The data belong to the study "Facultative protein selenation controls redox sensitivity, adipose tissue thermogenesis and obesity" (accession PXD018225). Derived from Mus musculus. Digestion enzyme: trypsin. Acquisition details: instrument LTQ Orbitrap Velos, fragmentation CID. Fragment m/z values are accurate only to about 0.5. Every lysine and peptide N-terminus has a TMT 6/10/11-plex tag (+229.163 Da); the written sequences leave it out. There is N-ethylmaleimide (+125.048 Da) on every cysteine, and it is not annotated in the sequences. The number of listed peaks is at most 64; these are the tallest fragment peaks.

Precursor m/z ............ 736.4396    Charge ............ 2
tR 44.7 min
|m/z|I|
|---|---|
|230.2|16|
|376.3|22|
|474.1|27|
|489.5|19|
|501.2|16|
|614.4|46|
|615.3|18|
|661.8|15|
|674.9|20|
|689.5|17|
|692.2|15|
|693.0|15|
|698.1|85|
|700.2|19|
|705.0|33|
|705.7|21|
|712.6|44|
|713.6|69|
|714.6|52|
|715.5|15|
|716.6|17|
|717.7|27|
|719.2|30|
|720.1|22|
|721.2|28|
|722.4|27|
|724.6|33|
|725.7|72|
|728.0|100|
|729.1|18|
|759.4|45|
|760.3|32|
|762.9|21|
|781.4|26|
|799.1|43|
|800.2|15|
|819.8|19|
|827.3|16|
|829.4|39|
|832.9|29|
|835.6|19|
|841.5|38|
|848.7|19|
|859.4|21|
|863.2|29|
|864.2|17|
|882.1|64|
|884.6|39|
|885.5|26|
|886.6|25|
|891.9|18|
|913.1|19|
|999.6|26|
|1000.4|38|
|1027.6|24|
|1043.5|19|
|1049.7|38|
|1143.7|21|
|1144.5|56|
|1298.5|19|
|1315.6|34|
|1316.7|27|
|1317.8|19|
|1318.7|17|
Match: VTALVPSESAIR, very likely
Monoisotopic mass: 1470.8609 Da | Error: +2.6 ppm | Backbone bonds with an ion: 4 of 11 | Protein's organism: Mus musculus | Measured neutral mass: 1470.865 Da | Order not shown by the fragments: T2-A3, P6-R12
Interpreted peaks: 713.6 = b5; 614.4 = b4; 759.4 = y7; 1143.7 = y11; 615.3 = b4 iso1; 501.2 = b3